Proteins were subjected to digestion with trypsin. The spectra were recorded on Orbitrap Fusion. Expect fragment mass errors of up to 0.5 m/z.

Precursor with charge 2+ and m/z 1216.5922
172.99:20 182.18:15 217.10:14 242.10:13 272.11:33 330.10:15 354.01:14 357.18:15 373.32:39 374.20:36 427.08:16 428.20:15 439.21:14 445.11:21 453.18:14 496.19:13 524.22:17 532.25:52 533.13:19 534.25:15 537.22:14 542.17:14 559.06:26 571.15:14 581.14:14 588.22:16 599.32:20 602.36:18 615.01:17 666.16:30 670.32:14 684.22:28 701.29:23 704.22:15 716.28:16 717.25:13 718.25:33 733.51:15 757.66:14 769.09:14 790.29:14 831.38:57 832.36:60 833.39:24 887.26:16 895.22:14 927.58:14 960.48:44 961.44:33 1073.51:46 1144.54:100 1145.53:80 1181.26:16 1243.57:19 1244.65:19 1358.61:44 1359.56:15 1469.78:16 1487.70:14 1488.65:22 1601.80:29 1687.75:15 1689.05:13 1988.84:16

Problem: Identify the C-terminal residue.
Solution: Arginine (R)

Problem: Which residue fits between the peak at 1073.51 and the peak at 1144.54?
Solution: Taking the difference yields 71.03, in agreement with alanine (A), residue mass 71.04.

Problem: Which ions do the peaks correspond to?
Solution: 217.10: a_2; 357.18: y_4-NH3; 373.32: b_3; 374.20: y_4; 427.08: b_4-NH3; 445.11: y_5; 532.25: y_6; 533.13: y_6 13C; 542.17: b_5-NH3; 559.06: b_5; 588.22: a_6; 599.32: b_6-NH3; 701.29: y_7-NH3; 718.25: y_7; 831.38: y_8; 832.36: b_8; 833.39: b_8 13C; 960.48: y_9; 961.44: y_9 13C; 1073.51: y_10; 1144.54: y_11; 1145.53: y_11 13C; 1243.57: y_12; 1358.61: y_13; 1359.56: b_13; 1487.70: y_14; 1601.80: b_15; 1687.75: y_16; 1988.84: y_19

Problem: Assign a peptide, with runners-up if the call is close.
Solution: MLQADGESLEDVALELWSAAAGR
Posterior probability: 99%

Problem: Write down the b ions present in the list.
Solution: b3, b5, b8, b13 and b15.

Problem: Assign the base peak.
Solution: Peak m/z 1144.54 -> y_11: the last 11 residues (ALELWSAAAGR), charge 1+.

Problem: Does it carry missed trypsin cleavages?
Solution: It has none.

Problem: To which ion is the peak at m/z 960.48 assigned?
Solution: The ion at m/z 960.48 is y_9, corresponding to the last 9 residues (ELWSAAAGR), charge 1+.